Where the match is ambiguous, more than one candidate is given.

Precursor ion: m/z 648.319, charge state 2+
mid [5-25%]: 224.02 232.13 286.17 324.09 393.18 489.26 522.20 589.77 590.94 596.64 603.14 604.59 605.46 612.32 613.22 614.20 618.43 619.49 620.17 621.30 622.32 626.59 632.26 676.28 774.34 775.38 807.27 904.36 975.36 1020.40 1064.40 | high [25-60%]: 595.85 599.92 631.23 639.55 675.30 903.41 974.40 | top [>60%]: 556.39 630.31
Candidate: PSHAEVGEKEGR
Conf.: 99%
Formula: C53H86N18O20 | Explained intensity: 54% | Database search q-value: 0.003 | Protein: Msx2-interacting protein (Spen, Q62504) | Residues: 963-974 | Precursor neutral mass: 1294.623 Da | Peptide ends: one end was not made by the enzyme
Assigned peaks: 232.13 -> y2, 393.18 -> b4, 489.26 -> y4, 522.20 -> b5, 556.39 -> y10++, 599.92 -> y11++, 603.14 -> b6-H2O, 618.43 -> y5, 621.30 -> b6, 622.32 -> b6 M+1, 639.55 -> parent-H2O++, 675.30 -> y6, 676.28 -> y6 M+1, 774.34 -> y7, 775.38 -> y7 M+1, 807.27 -> b8, 903.41 -> y8, 904.36 -> y8 M+1, 974.40 -> y9, 975.36 -> y9 M+1, 1064.40 -> b10

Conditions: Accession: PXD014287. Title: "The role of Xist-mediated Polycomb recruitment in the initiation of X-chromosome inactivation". The biological material was derived from Mus musculus. Sample conditions: strain: male embryonic stem cells, Xist-TetOP; material: differentiating embryonic stem cells; treatment: doxycycline (Xist induction); dose: 1.5 µg/ml; time: day 3 of differentiation; medium: LIF withdrawal differentiation medium (DMEM, 10% FBS); extract: Xist ChIRP pull-down, SDS-PAGE separated. Digestion of the proteins employed trypsin. The instrument was LTQ Orbitrap Velos. MS2 resolution: low (0.5 m/z tolerance).